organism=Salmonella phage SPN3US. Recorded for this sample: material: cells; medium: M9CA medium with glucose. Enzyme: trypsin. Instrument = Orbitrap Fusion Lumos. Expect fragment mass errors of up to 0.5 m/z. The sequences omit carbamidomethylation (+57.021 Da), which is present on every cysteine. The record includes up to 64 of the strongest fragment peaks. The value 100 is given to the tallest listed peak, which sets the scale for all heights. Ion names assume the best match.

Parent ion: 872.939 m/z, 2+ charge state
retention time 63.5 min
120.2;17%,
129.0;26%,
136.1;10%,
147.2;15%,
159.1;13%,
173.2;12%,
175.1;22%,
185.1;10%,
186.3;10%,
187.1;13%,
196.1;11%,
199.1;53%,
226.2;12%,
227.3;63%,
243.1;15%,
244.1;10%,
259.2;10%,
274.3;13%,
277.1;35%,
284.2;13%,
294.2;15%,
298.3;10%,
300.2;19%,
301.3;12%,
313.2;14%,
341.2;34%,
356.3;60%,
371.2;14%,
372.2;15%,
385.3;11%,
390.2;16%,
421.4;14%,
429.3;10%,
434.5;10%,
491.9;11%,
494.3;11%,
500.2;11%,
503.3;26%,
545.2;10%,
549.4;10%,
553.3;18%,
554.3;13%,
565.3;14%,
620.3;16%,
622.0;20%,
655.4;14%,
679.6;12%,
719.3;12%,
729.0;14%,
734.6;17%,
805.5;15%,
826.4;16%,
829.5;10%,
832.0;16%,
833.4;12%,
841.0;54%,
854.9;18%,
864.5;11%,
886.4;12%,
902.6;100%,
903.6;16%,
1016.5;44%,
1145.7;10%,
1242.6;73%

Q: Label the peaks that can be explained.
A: 175.1 y1; 274.3 y2; 421.4 y3; 549.4 y4; 620.3 y5; 734.6 y6; 805.5 y7; 902.6 y8; 1016.5 y9; 1145.7 y10; 1242.6 y11; 622.0 y11++; 227.3 b2; 356.3 b3; 503.3 b4; 826.4 b7-NH3; 199.1 a2; 120.2 immonium F; 903.6 y8 13C

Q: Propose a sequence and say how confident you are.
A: LLEM(ox)PENPANAQFVR
Confidence: 99%
Other candidates: none in contention

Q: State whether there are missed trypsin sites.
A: Zero.